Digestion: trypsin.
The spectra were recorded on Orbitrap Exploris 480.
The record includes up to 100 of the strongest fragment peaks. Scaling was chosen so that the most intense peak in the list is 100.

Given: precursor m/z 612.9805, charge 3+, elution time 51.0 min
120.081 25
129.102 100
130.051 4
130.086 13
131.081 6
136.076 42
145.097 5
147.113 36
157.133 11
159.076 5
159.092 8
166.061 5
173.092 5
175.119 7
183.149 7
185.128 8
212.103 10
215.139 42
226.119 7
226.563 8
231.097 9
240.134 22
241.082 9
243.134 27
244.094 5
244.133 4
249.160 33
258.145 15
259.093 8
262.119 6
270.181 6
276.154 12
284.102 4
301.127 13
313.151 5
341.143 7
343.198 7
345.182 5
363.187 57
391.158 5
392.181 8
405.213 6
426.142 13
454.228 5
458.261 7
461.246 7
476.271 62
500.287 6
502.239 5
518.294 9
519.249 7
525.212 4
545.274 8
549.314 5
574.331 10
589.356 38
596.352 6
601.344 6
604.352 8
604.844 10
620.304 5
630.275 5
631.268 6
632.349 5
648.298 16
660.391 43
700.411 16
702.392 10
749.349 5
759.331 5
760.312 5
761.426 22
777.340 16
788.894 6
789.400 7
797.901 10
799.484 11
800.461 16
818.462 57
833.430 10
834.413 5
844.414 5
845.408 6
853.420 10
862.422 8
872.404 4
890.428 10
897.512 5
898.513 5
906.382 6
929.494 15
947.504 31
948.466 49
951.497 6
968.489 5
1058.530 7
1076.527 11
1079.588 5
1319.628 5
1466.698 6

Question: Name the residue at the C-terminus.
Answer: K, that is, lysine.

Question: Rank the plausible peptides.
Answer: IEKFNEEEGTAILSEK
Match probability: 99%

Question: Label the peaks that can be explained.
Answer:
ion	m/z
y1	147.11
y2	276.15
y3	363.19
y4	476.27
y5	589.36
y6	660.39
y8	818.46
y9	947.50
y12	1319.63
y13	1466.70
y14²⁺	797.90
y15²⁺	862.42
b2	243.13
b4	518.29
b7	890.43
y1-H2O	129.10
y1-NH3	130.09
y2-H2O	258.15
y3-H2O²⁺	173.09
y4-H2O	458.26
y9-H2O	929.49
y10-H2O	1058.53
y14-H2O²⁺	788.89
y15-H2O²⁺	853.42
b4-H2O	500.29
a2	215.14
int. GT-CO	131.08
int. AI-CO	157.13
int. GT	159.08
int. AI	185.13
int. EE-CO	231.10
int. EE-H2O	241.08
int. NE	244.09
int. EE	259.09
int. FN	262.12
int. GTAI	343.20
int. FNE	391.16
int. EKF	405.21
immonium F	120.08
y14-H2O²⁺ isotope	789.40

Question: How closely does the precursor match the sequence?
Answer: We calculate m/z 612.9790, so the error is +2.4 ppm.

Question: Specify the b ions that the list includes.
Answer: b2, b4 and b7.